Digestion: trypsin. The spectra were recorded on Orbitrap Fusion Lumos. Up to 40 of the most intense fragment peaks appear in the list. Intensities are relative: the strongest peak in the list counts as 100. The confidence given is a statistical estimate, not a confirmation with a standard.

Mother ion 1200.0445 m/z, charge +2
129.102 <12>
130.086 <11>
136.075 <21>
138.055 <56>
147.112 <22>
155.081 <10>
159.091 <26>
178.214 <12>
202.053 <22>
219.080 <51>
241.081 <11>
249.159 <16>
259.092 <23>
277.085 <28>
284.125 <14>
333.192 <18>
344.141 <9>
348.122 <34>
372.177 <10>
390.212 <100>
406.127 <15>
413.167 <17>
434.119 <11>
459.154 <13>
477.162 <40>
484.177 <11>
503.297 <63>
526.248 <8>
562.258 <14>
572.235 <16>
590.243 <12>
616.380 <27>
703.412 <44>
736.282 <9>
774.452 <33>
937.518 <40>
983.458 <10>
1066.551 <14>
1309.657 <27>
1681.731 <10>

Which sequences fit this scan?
{"AM(ox)EELQDQEGWEYASLIGWK": "near certain"}

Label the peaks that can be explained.
147.112 y1
333.192 y2
390.212 y3
503.297 y4
616.380 y5
703.412 y6
774.452 y7
937.518 y8
1066.551 y9
1309.657 y11
219.080 b2
348.122 b3
477.162 b4
590.243 b5
129.102 y1-H2O
130.086 y1-NH3
155.081 b2-CH4SO
284.125 b3-CH4SO
413.167 b4-CH4SO
459.154 b4-H2O
526.248 b5-CH4SO
572.235 b5-H2O
241.081 internal-EE-H2O
259.092 internal-EE
277.085 internal-M(ox)E
372.177 internal-EEL
406.127 internal-M(ox)EE
136.075 imm. Y
159.091 imm. W

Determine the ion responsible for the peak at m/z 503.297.
m/z 503.297, ion y4, the last 4 residues (IGWK), charge 1+.